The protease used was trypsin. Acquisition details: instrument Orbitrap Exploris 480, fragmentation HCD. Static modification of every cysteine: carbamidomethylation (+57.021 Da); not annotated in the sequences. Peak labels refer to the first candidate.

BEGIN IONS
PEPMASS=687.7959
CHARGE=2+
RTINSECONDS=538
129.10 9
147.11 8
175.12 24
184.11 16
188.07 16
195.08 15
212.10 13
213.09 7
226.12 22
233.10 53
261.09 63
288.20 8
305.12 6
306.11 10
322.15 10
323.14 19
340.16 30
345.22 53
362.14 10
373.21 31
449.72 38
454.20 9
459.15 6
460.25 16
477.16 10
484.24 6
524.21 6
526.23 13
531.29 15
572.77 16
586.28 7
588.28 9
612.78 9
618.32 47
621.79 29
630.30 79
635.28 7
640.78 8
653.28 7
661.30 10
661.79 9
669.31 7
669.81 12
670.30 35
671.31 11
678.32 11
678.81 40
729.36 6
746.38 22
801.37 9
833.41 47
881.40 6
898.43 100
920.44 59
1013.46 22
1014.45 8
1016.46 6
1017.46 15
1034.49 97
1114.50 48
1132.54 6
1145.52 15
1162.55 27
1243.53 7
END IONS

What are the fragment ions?
- y1-18, 129.10
- y1, 147.11
- a2, 233.10
- b2, 261.09
- b3, 362.14
- y3, 373.21
- y8^2, 449.72
- b4-18, 459.15
- b4, 477.16
- y4-17, 484.24
- int PDGQQ, 526.23
- y6-17, 669.31
- y7, 801.37
- y8-17, 881.40
- y8, 898.43
- y9, 1013.46
- y10, 1114.50
- y11, 1243.53

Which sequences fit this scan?
METDPDGQQPEK
P(correct): 0.99
Apparently also in the isolation window: NPQNSSQSADGLR [z=2] - y1 175.12, b2 212.10, y2 288.20, b3 340.16, y3 345.22, b4 454.20, y4 460.25, y5 531.29, y6 618.32, y7 746.38, y8 833.41, y9 920.44, y10 1034.49, y11 1162.55